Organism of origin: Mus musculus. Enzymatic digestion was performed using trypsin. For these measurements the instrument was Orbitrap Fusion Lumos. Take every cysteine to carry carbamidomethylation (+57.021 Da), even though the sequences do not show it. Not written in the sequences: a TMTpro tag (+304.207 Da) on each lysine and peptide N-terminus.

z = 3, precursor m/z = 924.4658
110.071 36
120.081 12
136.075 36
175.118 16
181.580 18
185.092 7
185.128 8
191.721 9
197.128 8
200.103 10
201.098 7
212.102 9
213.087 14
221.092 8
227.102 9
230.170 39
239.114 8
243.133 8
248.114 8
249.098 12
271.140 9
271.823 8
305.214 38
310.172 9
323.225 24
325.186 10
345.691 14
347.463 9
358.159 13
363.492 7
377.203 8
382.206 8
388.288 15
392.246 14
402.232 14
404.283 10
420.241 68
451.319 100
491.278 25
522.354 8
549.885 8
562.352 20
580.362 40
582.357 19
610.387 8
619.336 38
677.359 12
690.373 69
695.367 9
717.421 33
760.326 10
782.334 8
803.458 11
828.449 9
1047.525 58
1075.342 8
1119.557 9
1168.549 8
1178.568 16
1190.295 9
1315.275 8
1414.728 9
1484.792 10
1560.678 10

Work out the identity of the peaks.
451.319 -> y1 | 580.362 -> y2 | 717.421 -> y3 | 420.241 -> b1 | 491.278 -> b2 | 619.336 -> b3 | 690.373 -> b4 | 803.458 -> b5 | 1047.525 -> b7 | 1178.568 -> b8 | 562.352 -> y2-H2O | 828.449 -> y4-NH3 | 392.246 -> a1 | 185.128 -> int AI | 200.103 -> int AQ | 221.092 -> int GY | 243.133 -> int IE | 271.140 -> int AQA | 358.159 -> int IED | 110.071 -> immonium H | 136.075 -> immonium Y | 305.214 -> tag ion

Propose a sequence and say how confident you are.
- N(+0.98)AQAIEDMVGYAQETQHEK	0.99

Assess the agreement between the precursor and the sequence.
Expected m/z 924.4649; deviation +1.0 ppm.